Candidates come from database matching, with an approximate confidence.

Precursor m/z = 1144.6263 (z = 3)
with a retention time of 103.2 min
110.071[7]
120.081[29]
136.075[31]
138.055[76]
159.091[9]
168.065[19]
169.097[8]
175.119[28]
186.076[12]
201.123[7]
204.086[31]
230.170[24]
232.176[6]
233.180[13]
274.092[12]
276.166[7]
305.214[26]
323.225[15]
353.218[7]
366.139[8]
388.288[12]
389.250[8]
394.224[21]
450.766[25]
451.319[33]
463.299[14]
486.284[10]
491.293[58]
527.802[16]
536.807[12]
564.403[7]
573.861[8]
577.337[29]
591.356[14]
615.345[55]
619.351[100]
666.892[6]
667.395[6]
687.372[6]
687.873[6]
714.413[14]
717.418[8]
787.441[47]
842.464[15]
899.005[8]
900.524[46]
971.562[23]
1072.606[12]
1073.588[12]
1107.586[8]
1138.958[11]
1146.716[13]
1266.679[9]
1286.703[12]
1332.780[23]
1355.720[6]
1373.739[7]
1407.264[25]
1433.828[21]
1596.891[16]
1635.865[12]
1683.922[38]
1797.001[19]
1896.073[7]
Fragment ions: b2 (619.351); b1 (491.293); y5 (615.345); b4 (787.441); b5 (900.524); y12 (1683.922); Y immonium (136.075); y1 (175.119); tag ion (305.214); y23^2 (1407.264); y9 (1332.780); b6 (971.562); y10 (1433.828); y13 (1797.001); y11 (1596.891); y12^2 (842.464); y6 (714.413); a2 (591.356); a1 (463.299); y7 (1146.716); b7 (1072.606); y16^2 (1073.588); b12 (1635.865); b9 (1286.703); precursor-17^3 (1138.958); W immonium (159.091); y20^2 (1266.679); y13^2 (899.005); y10^2 (717.418); internal-PA (169.097); y3 (389.250); y7^2 (573.861); internal-PAIA (353.218); y2 (276.166); internal-TV (201.123); b10 (1373.739); y14 (1896.073); y9^2 iso1 (667.395); y9^2 (666.892); b10-18 (1355.720)
Peptide call: [+304.2071]-WQPAIATVDSYVISYTGEK[+304.2071]VPEITR
Estimated confidence: 99%
PTMs: a TMTpro tag on the N-terminus and a TMTpro tag on K19
Formula: C145[13C]14H249N33[15N]4O46
Precursor mass error: -1.8 ppm
Share of listed intensity explained: 64%
Backbone bonds with an ion: 20 of 24
Measured neutral mass: 3430.857 Da

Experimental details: The biological material was derived from Homo sapiens. Peptides were produced with trypsin as the protease. Precursors were fragmented using HCD; instrument: Orbitrap Exploris 480.